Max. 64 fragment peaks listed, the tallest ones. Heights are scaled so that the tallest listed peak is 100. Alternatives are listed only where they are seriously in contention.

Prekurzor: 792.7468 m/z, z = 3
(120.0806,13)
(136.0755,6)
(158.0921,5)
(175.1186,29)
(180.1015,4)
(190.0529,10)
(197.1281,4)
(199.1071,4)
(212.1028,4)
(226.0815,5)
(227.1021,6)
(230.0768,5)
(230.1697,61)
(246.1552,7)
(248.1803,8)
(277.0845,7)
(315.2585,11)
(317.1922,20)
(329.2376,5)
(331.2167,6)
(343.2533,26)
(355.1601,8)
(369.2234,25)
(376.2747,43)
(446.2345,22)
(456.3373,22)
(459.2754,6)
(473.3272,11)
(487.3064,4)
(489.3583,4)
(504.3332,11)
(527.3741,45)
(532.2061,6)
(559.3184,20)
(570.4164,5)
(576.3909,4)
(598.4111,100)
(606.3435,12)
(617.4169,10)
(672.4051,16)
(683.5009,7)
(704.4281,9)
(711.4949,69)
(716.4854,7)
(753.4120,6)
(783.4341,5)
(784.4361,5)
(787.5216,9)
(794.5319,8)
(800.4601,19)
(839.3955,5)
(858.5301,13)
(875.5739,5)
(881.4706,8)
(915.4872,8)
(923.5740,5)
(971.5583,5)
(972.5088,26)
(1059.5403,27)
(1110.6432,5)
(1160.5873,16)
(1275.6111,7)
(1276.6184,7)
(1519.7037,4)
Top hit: (tmt)-LIAALM(ox)ENDTSGDQLLEAAR
Conf.: confident, 99%
Elemental formula: C97[13C]4H171N26[15N]O36S | Monoisotopic mass: 2375.2205 Da | Cleavages seen: 18 of 19 | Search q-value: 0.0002 | Protein: Rhea, isoform B (rhea, Q9VSL8) | Residues: 610-629 | Neutral mass: 2375.219 Da | Stretches of unproven order: E7-N8
Fragment matches: y1 (175.1186), y2 (246.1552), y3 (317.1922), y4 (446.2345), y5 (559.3184), y6 (672.4051), y7 (800.4601), y8 (915.4872), y9 (972.5088), y10 (1059.5403), y11 (1160.5873), y12 (1275.6111), b1 (343.2533), b2 (456.3373), b3 (527.3741), b4 (598.4111), b5 (711.4949), b6 (858.5301), y1-NH3 (158.0921), y7-NH3 (783.4341), b6-CH4SO (794.5319), b7-CH4SO (923.5740), a1 (315.2585), a4 (570.4164), a5 (683.5009), internal ND (230.0768), internal M(ox)E (277.0845), whole tag (230.1697), y12 isotope (1276.6184)

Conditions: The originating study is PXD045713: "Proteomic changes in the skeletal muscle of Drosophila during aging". The specimen is from Drosophila melanogaster. Conditions of this sample: run type: fraction series; strain: w1118; material: thorax (skeletal muscle), male; mixed conditions: age 1 week and 8 weeks; fraction: 1. For digestion, trypsin was used. For these measurements the instrument was Orbitrap Fusion and fragmentation was done by HCD.